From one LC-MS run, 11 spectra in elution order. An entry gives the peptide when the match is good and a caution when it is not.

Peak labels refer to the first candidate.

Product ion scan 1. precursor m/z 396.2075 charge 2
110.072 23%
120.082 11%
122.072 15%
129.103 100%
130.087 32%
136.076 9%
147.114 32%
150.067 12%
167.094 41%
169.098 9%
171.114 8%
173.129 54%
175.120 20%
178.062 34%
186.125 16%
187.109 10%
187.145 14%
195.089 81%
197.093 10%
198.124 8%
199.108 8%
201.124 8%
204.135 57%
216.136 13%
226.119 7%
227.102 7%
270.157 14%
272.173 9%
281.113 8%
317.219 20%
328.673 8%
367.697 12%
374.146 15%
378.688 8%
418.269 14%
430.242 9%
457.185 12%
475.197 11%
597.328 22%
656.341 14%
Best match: unassigned
Measured neutral mass: 790.400 Da

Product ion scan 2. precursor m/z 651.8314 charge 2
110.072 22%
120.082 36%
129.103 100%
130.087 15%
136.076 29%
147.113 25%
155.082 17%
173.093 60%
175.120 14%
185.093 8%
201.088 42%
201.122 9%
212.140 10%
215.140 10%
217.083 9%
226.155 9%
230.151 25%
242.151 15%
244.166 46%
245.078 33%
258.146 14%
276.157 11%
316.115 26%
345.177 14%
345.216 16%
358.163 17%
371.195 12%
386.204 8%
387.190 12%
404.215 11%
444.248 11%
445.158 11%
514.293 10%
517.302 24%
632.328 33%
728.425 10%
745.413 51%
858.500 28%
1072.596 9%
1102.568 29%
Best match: not identified
Measured neutral mass: 1301.648 Da

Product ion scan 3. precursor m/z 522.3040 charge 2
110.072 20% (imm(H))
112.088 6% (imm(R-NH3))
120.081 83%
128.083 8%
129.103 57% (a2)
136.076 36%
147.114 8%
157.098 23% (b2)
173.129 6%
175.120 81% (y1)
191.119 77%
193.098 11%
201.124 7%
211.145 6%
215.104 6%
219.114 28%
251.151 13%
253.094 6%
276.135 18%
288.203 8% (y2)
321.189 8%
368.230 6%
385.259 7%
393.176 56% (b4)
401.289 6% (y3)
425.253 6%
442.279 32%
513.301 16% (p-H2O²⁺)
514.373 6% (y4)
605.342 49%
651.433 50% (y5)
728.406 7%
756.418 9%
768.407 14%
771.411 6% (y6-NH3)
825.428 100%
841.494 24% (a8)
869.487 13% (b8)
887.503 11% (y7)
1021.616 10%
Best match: GVVDHLLLR with a sodium ion in place of a proton (+21.982 Da) (unlocalised)
Confidence in the match: 0.90
Could also be: none
Measured neutral mass: 1042.593 Da

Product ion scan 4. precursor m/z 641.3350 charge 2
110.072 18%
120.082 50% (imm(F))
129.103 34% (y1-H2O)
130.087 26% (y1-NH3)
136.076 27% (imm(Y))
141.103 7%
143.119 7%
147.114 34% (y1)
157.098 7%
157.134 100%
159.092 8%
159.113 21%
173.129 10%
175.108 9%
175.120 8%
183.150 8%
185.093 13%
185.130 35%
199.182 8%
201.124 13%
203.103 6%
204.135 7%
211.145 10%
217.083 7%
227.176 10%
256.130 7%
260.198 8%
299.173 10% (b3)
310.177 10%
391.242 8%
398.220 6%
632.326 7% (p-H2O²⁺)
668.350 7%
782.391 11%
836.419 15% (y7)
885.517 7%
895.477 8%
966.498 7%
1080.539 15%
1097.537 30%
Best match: QGLFPN(+0.98)NYVTK
Confidence in the match: 0.20
Could also be: QGLFPNN(+0.98)YVTK (confidence 0.15)
Measured neutral mass: 1280.655 Da

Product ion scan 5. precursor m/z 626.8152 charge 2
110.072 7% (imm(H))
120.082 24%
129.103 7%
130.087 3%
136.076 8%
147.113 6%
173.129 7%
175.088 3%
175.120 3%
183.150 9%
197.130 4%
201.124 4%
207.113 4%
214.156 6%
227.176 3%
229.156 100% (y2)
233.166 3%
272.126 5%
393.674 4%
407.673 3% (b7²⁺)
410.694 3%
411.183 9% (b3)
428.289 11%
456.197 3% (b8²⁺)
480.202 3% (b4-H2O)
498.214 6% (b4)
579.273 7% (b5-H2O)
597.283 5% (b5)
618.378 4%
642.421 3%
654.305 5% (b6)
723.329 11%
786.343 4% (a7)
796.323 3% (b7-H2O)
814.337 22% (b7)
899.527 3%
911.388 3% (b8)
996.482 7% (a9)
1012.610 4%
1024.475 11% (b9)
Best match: C(+57.02)LHSVGC(+57.02)PLPL
Confidence in the match: 0.99
Could also be: none
Measured neutral mass: 1251.616 Da

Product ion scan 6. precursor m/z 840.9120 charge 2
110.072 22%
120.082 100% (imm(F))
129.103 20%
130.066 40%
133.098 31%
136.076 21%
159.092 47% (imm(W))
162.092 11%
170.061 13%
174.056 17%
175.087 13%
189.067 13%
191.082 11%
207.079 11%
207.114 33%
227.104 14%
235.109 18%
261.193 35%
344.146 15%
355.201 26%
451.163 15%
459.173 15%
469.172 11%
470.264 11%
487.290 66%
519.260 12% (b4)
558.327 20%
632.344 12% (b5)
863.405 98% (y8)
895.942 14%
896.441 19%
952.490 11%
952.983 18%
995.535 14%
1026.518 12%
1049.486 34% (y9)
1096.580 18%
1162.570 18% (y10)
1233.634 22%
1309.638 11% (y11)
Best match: EGK(+57.02)FLWPGFGENSR
Confidence in the match: 0.35
Could also be: none
Measured neutral mass: 1679.809 Da

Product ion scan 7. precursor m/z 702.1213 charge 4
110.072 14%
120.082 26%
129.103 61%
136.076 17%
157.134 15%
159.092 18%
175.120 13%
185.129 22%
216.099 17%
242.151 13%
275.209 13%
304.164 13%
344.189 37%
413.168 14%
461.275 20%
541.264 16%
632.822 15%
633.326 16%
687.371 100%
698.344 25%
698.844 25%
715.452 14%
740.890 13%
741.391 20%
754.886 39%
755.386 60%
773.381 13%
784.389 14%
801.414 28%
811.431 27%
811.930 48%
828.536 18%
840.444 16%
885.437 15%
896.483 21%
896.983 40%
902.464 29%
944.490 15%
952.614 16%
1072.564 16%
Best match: not identified
Measured neutral mass: 2804.456 Da

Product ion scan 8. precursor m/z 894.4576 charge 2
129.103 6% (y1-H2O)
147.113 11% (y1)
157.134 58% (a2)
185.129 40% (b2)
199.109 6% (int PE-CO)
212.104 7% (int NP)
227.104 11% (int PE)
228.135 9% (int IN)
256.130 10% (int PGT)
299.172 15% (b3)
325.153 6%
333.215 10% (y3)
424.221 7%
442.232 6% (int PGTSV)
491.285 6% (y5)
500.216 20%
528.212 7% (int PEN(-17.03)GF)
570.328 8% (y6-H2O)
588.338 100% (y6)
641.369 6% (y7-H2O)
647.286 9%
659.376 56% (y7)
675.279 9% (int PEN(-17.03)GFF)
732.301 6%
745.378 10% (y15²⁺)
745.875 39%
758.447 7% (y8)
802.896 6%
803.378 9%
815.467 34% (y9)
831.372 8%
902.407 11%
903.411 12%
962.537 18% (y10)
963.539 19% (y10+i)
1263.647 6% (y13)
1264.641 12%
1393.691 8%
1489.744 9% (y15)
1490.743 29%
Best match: AINPEN(-17.03)GFFGVAPGTSVK
Confidence in the match: 0.70
Could also be: none
Measured neutral mass: 1786.901 Da

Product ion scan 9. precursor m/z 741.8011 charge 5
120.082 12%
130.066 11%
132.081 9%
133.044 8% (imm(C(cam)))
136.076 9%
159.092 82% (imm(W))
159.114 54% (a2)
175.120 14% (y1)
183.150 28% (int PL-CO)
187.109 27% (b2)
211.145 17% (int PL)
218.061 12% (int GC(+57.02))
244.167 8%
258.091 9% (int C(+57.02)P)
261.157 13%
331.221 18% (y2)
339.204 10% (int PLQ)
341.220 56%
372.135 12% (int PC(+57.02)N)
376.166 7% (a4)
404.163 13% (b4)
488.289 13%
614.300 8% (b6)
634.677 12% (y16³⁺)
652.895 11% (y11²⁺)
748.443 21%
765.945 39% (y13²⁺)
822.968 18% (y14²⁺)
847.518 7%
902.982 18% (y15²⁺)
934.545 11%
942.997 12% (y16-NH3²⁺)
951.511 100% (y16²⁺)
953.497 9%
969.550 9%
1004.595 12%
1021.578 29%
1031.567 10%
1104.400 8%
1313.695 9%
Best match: SVGC(+57.02)PLPLQKPLVNNWPC(+57.02)NPELTLIAHLPDRR
Confidence in the match: 0.90
Could also be: none
Measured neutral mass: 3703.969 Da

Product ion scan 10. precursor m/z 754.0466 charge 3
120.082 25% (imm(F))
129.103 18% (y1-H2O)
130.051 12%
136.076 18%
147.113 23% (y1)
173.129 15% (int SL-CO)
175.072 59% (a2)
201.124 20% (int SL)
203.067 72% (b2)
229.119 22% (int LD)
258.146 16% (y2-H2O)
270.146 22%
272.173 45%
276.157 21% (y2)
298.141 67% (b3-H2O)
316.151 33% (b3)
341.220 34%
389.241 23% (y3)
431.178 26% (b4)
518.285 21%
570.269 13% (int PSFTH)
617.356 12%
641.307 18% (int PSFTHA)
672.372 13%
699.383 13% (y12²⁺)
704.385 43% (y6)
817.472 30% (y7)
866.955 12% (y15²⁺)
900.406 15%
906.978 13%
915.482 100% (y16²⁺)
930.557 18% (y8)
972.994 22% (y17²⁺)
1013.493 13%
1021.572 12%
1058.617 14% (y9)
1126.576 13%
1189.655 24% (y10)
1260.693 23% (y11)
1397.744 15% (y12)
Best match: DSLDPSFTHAMQLLTAE(+14.02)IEK
Confidence in the match: 0.60
Could also be: none
Measured neutral mass: 2259.118 Da

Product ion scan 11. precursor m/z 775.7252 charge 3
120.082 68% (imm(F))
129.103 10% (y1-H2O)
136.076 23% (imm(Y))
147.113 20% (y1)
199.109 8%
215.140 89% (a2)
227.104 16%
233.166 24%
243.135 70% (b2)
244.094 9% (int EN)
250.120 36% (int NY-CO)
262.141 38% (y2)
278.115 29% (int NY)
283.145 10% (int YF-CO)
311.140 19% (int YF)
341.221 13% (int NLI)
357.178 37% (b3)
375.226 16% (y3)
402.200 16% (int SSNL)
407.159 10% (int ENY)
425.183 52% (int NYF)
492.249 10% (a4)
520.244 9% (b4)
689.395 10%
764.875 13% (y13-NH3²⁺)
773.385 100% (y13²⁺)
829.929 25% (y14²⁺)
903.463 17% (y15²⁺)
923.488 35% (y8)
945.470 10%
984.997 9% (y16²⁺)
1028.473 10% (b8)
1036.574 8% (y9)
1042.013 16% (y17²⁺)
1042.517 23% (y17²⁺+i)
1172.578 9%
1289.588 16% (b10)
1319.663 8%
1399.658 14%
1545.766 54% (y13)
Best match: LENYFIPEFNLFSSNLIDK plus a sodium ion in place of a proton (+21.982 Da), site not determined
Confidence in the match: 0.90
Could also be: none
Measured neutral mass: 2324.154 Da

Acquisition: Material from Homo sapiens was analysed. Enzyme: trypsin. For these measurements the instrument was Q Exactive and fragmentation was done by HCD.